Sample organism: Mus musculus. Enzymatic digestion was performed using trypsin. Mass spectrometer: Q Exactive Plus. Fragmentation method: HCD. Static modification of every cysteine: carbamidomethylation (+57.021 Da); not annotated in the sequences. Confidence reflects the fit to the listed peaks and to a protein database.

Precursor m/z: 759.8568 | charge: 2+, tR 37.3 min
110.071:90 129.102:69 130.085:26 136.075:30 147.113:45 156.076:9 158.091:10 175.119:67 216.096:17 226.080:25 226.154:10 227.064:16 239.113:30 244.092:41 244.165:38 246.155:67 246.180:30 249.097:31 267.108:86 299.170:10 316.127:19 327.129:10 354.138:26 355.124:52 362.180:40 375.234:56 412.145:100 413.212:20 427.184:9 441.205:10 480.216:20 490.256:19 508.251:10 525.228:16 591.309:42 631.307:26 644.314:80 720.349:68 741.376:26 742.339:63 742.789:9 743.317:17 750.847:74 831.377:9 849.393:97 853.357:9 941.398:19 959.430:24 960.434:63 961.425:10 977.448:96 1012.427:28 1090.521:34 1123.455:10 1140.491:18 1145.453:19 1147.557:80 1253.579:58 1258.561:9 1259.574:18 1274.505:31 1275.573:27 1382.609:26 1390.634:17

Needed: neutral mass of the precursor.
It is 1517.699 Da, since (m/z − 1.00728) × 2 gives that value.

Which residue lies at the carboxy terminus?
R, arginine.

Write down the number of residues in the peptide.
Residues: 13.

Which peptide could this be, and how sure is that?
  QDQGLQEETDTVR (99%)

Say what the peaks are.
175.119 is y1, 375.234 is y3, 490.256 is y4, 591.309 is y5, 720.349 is y6, 849.393 is y7, 977.448 is y8, 1090.521 is y9, 1147.557 is y10, 1390.634 is y12, 244.092 is b2, 158.091 is y1-NH3, 831.377 is y7-H2O, 959.430 is y8-H2O, 960.434 is y8-NH3, 480.216 is y8-H2O^2, 226.080 is b2-H2O, 227.064 is b2-NH3, 354.138 is b3-H2O, 355.124 is b3-NH3, 412.145 is b4-NH3, 525.228 is b5-NH3, 1012.427 is b9-NH3, 216.096 is a2, 750.847 is p-H2O^2, 299.170 is int. QGL
Likely interfering peptide: HELQANCYEEVK (2+, m/z 760.35): 147.113 is y1, 246.180 is y2, 267.108 is b2, 508.251 is b4, 853.357 is b7, 941.398 is y7, 1140.491 is y9, 1253.579 is y10, 1274.505 is b10